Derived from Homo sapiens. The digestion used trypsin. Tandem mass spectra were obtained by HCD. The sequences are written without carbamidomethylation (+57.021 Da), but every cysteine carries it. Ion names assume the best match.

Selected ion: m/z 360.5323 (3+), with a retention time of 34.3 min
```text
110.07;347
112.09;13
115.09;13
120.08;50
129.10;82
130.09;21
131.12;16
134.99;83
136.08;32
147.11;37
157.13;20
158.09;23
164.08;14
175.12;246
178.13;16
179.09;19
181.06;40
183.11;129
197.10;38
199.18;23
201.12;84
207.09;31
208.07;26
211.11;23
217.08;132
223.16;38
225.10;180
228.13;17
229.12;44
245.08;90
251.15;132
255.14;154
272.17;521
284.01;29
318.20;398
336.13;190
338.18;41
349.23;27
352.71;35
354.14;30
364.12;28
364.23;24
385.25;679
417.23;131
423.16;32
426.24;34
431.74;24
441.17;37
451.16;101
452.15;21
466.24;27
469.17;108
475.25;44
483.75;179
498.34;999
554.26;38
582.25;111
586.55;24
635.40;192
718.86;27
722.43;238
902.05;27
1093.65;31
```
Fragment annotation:
m/z 110.07: Imm-H
m/z 112.09: Imm-R-NH3
m/z 158.09: y1-NH3
m/z 175.12: y1
m/z 197.10: int(SH-CO)
m/z 201.12: a2
m/z 207.09: int(SH-H2O)
m/z 211.11: b2-H2O
m/z 217.08: int(ES)
m/z 223.16: int(HL-CO)
m/z 225.10: int(SH)
m/z 229.12: b2
m/z 245.08: int(N[Deamidated]E)
m/z 251.15: int(HL)
m/z 255.14: y2-NH3
m/z 272.17: y2
m/z 318.20: y5 2+
m/z 336.13: int(ESH-H2O)
m/z 338.18: int(SHL)
m/z 352.71: y6-H2O 2+
m/z 354.14: int(ESH)
m/z 385.25: y3
m/z 417.23: y7-H2O 2+
m/z 426.24: y7 2+
m/z 469.17: int(N[Deamidated]ESH)
m/z 475.25: y8-NH3 2+
m/z 483.75: y8 2+
m/z 498.34: y4
m/z 554.26: a5
m/z 582.25: b5
m/z 635.40: y5
m/z 722.43: y6
Best candidate: LN[Deamidated]ESHLLPR, 0.99
PTMs: deamidation on N2 | Formula: C47H78N14O15 | Calculated monoisotopic mass: 1078.5771 Da | Mass error: -1.9 ppm | Backbone bonds with an ion: 8 of 8 | From protein: Septin-12 (SEPTIN12, Q8IYM1) | Protein's organism: Homo sapiens